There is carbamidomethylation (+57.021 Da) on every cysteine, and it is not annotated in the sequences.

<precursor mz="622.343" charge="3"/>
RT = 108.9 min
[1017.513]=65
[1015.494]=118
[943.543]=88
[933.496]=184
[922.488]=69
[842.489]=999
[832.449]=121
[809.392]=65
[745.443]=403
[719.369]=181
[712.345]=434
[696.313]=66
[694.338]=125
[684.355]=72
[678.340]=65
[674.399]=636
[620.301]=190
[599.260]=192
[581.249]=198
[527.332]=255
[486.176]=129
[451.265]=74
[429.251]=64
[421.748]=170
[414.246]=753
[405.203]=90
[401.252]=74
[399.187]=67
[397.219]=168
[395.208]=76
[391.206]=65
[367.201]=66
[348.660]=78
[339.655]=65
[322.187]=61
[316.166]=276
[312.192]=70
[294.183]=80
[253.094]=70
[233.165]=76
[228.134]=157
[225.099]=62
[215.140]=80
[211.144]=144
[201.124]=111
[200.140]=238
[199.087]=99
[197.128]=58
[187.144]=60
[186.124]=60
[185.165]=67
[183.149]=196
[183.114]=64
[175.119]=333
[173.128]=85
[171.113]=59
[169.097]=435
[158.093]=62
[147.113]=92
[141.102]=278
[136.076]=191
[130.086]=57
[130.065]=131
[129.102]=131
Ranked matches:
  TCHSLLPLTPAFLPAAR [almost certain]
Modified residues: only the fixed ones | Intensity explained: 71% | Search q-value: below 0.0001 | From protein: N-alpha-acetyltransferase 16, NatA auxiliary subunit (Naa16, Q9DBB4) | Residues: 826-842 | Organism: Mus musculus | Precursor neutral mass: 1864.007 Da
Matched peaks: int(PA-CO) 141.102; y1-NH3+ 158.093; int(PA) 169.097; int(SL-CO) 173.128; y1+ 175.119; int(SL-H2O) 183.114; int(LP-CO) 183.149; int(LT-CO) 187.144; int(LT-H2O) 197.128; int(SL) 201.124; int(LP) 211.144; int(LT) 215.140; int(HS) 225.099; int(PLT-H2O) 294.183; int(PLT) 312.192; int(PAF) 316.166; y4-NH3+ 397.219; b7++ 405.203; y4+ 414.246; y8++ 421.748; int(PAFL) 429.251; int(HSLL) 451.265; b4+ 486.176; y5+ 527.332; b5-H2O+ 581.249; b5+ 599.260; y6+ 674.399; a6+ 684.355; b6-H2O+ 694.338; b6+ 712.345; y7+ 745.443; b7+ 809.392; y8+ 842.489; b8+ 922.488; y9+ 943.543

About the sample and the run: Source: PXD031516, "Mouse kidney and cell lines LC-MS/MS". This one is from Mus musculus. Sample details: genotype: wild type. Peptides were produced with trypsin as the protease. For these spectra the fragmentation method was HCD.